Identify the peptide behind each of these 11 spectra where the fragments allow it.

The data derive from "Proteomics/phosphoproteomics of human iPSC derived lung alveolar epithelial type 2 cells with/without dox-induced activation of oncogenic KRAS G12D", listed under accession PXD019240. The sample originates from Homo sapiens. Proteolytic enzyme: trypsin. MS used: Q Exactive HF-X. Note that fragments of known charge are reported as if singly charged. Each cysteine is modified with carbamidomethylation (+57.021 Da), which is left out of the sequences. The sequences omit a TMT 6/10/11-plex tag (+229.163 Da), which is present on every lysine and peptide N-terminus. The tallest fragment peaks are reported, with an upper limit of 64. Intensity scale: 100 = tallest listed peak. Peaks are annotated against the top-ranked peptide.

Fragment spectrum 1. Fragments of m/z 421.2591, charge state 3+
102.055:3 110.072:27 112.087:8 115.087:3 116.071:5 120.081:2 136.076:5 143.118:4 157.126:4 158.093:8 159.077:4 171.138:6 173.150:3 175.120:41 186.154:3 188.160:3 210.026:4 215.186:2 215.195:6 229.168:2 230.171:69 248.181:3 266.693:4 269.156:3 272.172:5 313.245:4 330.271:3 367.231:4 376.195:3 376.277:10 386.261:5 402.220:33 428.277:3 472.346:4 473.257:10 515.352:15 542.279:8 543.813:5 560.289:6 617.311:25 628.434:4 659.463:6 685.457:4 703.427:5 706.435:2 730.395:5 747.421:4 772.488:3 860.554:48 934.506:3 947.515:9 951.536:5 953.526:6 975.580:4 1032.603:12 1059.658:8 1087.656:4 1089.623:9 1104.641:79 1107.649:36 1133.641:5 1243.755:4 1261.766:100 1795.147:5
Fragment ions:
y1 175.120
y2^2 266.693
y6 860.554
y7 975.580
b2 402.220
b3 473.257
b4 560.289
b5 617.311
b6 730.395
b7 1087.656
y1-17 158.093
y2-17 515.352
y3-17 628.434
y4-17 685.457
y5-17 772.488
y5-18^2 386.261
b4-18 542.279
a7 1059.658
prec 1261.766
imm R-17 112.087
cleaved tag 230.171
Likeliest peptide: GDASGLKR
Assignment confidence: firm

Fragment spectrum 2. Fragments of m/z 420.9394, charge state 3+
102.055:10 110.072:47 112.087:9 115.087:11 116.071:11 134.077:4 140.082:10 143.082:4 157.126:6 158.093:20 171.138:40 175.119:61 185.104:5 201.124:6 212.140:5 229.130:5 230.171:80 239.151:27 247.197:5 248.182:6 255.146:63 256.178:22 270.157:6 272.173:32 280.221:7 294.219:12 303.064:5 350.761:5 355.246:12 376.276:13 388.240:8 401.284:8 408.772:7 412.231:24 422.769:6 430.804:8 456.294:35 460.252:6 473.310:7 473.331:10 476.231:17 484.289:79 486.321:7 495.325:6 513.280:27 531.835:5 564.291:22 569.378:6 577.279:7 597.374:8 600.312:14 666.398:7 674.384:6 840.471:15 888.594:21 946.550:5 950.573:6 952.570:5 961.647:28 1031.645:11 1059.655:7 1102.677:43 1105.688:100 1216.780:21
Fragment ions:
y1 175.119
y2 272.173
y4 460.252
y6 674.384
b1^2 294.219
b2^2 350.761
b3^2 401.284
b4 888.594
b5^2 495.325
y1-17 158.093
y2-17 255.146
b5-18^2 486.321
imm R-17 112.087
cleaved tag 230.171
Likeliest peptide: KLTSTPR
Assignment confidence: firm

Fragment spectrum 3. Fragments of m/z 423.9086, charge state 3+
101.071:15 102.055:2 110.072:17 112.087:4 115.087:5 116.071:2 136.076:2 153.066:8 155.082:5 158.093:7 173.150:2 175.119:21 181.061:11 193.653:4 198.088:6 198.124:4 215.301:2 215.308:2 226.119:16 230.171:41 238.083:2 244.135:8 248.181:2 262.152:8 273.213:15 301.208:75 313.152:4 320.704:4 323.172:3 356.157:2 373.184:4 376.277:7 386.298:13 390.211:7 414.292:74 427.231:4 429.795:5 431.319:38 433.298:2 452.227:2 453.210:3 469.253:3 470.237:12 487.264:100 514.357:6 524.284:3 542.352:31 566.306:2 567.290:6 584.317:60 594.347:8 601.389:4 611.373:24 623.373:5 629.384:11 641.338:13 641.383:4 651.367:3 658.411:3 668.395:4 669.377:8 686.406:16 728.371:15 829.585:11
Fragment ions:
y1 175.119
y2 262.152
y3 390.211
y4 487.264
y4^2 244.135
y5 584.317
y6 641.338
y7 728.371
b1 301.208
b2 414.292
b3 542.352
b4 629.384
b5 686.406
y1-17 158.093
y3-17 373.184
y4-18 469.253
y4-17 470.237
y5-18 566.306
y5-17 567.290
b4-18 611.373
b5-18 668.395
b5-17 669.377
a1 273.213
a2 386.298
a3 514.357
a4 601.389
a5 658.411
int(GP) 155.082
int(PQ-28) 198.124
int(PQ) 226.119
int(PQS) 313.152
int(PPQ) 323.172
imm Q 101.071
imm R-17 112.087
cleaved tag 230.171
Likeliest peptide: ALQSGPPQSR
Assignment confidence: firm

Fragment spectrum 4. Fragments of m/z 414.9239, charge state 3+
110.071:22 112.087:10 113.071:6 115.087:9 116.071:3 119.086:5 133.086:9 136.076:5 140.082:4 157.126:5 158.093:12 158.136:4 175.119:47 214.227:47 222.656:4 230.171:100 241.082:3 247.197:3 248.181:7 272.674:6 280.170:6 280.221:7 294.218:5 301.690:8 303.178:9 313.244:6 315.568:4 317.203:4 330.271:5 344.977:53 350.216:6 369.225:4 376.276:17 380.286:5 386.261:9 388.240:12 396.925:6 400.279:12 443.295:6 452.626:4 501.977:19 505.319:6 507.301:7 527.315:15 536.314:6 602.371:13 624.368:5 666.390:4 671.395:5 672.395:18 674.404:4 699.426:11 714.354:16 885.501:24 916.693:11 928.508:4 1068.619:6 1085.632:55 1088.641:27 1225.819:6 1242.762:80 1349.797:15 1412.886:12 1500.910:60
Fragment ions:
y1 376.276
y2 505.319
y3 602.371
y3^2 301.690
y4 699.426
y4^2 350.216
b1 317.203
b2 388.240
b3^2 272.674
b3-17 527.315
b4-17 624.368
prec 1242.762
imm R-17 112.087
cleaved tag 230.171
Likeliest peptide: SARPPEK
Assignment confidence: good

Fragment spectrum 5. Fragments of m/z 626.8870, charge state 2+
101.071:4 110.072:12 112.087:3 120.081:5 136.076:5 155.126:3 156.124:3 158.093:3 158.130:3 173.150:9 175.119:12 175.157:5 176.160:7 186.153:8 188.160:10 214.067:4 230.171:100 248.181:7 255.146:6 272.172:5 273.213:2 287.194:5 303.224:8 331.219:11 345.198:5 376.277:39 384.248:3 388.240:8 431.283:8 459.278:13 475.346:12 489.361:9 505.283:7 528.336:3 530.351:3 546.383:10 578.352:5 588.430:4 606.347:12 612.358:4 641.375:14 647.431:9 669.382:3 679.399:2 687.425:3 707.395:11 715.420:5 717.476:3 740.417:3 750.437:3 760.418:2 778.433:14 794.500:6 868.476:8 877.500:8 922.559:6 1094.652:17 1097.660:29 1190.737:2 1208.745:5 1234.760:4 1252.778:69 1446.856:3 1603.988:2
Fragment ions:
y1 376.277
y2 475.346
y3 546.383
y4 647.431
y5 794.500
y7 922.559
b1 331.219
b2 388.240
b3 459.278
b4 606.347
b5 707.395
b6 778.433
b7 877.500
b6-18 760.418
a1 303.224
a3 431.283
a4 578.352
a5 679.399
a6 750.437
prec 1252.778
imm F 120.081
cleaved tag 230.171
Likeliest peptide: TGAFTAVK
Assignment confidence: firm

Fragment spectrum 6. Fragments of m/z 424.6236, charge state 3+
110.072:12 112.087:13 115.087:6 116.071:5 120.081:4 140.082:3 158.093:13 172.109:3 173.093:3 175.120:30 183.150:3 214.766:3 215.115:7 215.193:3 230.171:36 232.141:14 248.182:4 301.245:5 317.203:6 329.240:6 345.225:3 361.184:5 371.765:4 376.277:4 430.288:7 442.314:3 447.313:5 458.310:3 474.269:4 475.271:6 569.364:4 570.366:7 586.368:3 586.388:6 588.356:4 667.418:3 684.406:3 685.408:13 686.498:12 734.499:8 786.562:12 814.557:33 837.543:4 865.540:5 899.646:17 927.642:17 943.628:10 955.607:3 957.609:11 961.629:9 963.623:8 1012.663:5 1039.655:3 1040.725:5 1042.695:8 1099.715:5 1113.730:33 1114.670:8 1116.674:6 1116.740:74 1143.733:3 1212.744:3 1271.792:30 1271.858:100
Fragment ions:
y1 175.120
y2 232.141
y3 345.225
y4 458.310
y5 586.368
y6 943.628
b1 329.240
b2 686.498
b3 814.557
b4 927.642
b5 1040.725
y1-17 158.093
y2-17 215.115
a1 301.245
a3 786.562
a4 899.646
prec 1271.858
imm R-17 112.087
cleaved tag 230.171
Likeliest peptide: VKQILGR
Assignment confidence: firm

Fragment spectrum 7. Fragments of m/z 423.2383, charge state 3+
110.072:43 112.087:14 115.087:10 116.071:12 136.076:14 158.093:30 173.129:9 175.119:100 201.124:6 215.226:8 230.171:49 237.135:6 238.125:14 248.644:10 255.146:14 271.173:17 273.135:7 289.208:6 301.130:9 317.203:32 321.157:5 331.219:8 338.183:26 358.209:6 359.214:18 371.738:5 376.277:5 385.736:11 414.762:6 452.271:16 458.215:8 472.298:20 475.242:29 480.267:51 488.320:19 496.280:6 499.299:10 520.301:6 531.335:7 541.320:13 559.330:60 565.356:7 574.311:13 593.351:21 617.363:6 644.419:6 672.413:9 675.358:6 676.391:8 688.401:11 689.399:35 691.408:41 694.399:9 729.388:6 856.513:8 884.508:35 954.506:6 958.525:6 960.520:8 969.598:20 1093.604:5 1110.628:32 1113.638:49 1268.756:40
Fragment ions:
y1 175.119
y2 338.183
y3 475.242
y3^2 238.125
y4 574.311
y5 675.358
b1 317.203
b2 480.267
b3 593.351
b4 694.399
y1-17 158.093
y2-17 321.157
y3-17 458.215
b4-18 676.391
a1 289.208
a2 452.271
a3 565.356
imm H 110.072
imm R-17 112.087
imm Y 136.076
cleaved tag 230.171
Likeliest peptide: SYLTVHYR
Assignment confidence: firm

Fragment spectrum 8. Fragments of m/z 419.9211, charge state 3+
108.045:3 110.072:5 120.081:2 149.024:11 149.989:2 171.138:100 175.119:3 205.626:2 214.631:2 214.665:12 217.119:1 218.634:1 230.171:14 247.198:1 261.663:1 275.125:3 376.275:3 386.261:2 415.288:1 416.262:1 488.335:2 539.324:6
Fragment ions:
y1 175.119
y3 416.262
cleaved tag 230.171
Likeliest peptide: SLGGQAVQIR
Assignment confidence: tentative

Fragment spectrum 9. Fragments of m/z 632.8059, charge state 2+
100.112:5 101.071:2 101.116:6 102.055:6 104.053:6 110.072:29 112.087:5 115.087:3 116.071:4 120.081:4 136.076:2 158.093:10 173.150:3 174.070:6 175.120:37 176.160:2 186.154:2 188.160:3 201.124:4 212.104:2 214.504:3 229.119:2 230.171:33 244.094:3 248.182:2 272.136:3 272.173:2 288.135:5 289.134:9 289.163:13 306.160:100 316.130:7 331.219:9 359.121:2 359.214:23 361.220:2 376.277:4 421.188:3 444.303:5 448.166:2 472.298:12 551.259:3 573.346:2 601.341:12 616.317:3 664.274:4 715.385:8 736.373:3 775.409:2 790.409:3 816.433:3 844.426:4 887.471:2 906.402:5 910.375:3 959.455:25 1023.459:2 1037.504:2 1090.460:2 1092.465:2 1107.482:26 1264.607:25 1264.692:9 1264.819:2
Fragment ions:
y1 175.120
y2 306.160
y3 421.188
y5 664.274
y7 906.402
b1 359.214
b2 472.298
b3 601.341
b4 715.385
b5 844.426
b6 959.455
y1-17 158.093
y2-17 289.134
a1 331.219
a2 444.303
a3 573.346
a5 816.433
prec 1264.607
int(EN) 244.094
int(NED) 359.121
imm E 102.055
imm M 104.053
imm R-17 112.087
cleaved tag 230.171
Likeliest peptide: EIENEDMR
Assignment confidence: firm

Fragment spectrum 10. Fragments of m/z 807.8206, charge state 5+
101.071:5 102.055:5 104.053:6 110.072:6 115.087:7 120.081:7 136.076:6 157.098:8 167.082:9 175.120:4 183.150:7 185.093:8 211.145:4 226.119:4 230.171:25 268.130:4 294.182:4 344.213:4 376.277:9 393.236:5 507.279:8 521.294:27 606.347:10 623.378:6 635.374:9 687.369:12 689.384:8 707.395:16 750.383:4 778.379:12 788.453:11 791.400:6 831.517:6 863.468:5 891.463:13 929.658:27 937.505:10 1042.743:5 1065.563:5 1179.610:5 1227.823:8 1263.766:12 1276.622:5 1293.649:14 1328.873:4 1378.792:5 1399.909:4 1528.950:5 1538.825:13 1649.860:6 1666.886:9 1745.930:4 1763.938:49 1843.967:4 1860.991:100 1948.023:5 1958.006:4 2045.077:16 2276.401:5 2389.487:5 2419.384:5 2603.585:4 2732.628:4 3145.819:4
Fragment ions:
y1 376.277
y6 831.517
y9 1263.766
y10 1378.792
y11 1538.825
y12 1666.886
y13 1763.938
y14 1860.991
y15 1948.023
y16 2045.077
b1 344.213
b2 507.279
b3 606.347
b4 707.395
b6 937.505
b7 1065.563
b8 1179.610
b9 1293.649
y9-18^2 623.378
y12-17 1649.860
y13-18 1745.930
b4-18 689.384
b5-18 788.453
b9-17 1276.622
b15-18 1843.967
int(PS-28) 157.098
int(PS-18) 167.082
int(PL-28) 183.150
int(PS) 185.093
int(PL) 211.145
int(PQ) 226.119
imm Q 101.071
imm E 102.055
imm M 104.053
imm Y 136.076
cleaved tag 230.171
Likeliest peptide: NYVTVMQNNPLTSGLEPSPPQCDYIRPSLTGK
Assignment confidence: firm

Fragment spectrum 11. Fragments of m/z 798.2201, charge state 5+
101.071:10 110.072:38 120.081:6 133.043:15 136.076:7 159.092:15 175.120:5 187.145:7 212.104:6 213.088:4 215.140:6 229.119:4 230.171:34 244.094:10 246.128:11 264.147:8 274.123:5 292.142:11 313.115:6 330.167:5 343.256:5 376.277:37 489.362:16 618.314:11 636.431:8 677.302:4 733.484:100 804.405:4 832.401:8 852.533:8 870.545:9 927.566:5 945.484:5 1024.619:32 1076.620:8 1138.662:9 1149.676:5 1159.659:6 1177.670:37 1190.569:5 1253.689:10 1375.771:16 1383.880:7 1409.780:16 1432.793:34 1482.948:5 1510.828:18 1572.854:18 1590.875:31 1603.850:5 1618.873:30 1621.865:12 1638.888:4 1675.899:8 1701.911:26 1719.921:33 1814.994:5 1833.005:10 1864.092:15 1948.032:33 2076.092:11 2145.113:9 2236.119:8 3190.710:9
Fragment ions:
y1 376.277
y2 489.362
y3 636.431
y4 733.484
y5 870.545
y6 927.566
y7 1024.619
y8 1138.662
y9 1253.689
y11 1409.780
y12 1510.828
y13 1638.888
b1 343.256
b3 618.314
b5 1076.620
b6 1177.670
b8 1375.771
b9 1432.793
b10 1618.873
b11 1719.921
b12 1833.005
b13 1948.032
b14 2076.092
b15 2236.119
y13-17 1621.865
b6-18 1159.659
b11-18 1701.911
b12-18 1814.994
a6 1149.676
a10 1590.875
int(TL-28) 187.145
int(NP) 212.104
int(TL) 215.140
int(LD) 229.119
int(DQ) 244.094
int(CI-28) 246.128
int(CI) 274.123
int(PGH) 292.142
int(TLD) 330.167
imm Q 101.071
imm H 110.072
imm F 120.081
imm C(cam) 133.043
imm W 159.092
cleaved tag 230.171
Likeliest peptide: LCDKTTPTGWTLDQCIQTGVDNPGHPFIK
Assignment confidence: firm